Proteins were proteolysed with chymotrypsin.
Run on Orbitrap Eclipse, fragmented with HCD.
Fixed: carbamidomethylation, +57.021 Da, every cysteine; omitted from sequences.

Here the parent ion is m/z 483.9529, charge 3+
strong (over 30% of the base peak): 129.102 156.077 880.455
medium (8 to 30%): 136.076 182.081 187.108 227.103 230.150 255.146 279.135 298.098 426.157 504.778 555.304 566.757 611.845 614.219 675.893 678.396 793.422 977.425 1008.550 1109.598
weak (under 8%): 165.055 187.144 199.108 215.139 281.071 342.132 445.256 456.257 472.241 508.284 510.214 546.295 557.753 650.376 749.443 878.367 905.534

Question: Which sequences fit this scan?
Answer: VKITKSDGIRGLY, 0.99

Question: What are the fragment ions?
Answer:
y8: 880.455
y6: 678.396
y9^2+: 504.778
y10: 1109.598
y10^2+: 555.304
y9: 1008.550
y11^2+: 611.845
y7: 793.422
y12^2+: 675.893
y1: 182.081
immonium Y: 136.076
y4: 508.284
y10-H2O^2+: 546.295